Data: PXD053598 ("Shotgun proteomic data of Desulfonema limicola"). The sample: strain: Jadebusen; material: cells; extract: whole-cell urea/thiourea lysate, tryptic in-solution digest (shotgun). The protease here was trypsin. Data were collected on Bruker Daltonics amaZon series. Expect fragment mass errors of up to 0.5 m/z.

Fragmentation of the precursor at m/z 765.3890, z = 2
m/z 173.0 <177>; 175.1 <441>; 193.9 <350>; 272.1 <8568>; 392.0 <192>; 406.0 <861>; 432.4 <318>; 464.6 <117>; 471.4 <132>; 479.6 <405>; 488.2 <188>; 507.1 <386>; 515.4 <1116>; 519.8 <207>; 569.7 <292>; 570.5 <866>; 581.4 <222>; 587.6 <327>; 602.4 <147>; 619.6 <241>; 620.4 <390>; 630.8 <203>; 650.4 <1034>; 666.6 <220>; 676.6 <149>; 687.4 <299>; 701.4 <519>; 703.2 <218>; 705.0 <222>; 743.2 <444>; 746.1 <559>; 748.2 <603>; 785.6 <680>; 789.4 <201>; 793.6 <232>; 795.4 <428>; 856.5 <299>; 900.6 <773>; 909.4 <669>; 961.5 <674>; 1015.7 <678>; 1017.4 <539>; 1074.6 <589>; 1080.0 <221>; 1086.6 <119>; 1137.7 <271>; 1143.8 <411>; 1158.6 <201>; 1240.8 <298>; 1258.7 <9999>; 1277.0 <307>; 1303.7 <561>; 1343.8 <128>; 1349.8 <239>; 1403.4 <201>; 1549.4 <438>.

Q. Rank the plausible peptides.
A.
1. KVEVISEDDAGDPR, 0.99

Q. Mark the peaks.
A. 175.1 is y1 | 272.1 is y2 | 515.4 is y5 | 587.6 is y11²⁺ | 701.4 is y13²⁺ | 785.6 is b7 | 856.5 is y8-H2O | 900.6 is b8 | 961.5 is y9 | 1015.7 is b9 | 1074.6 is y10 | 1086.6 is b10 | 1143.8 is b11 | 1240.8 is b12-H2O | 1258.7 is b12

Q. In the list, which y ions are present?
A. y1, y2, y5, y9, y10, y11 and y13.

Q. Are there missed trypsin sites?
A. No cut occurred after K1, so the count is 1.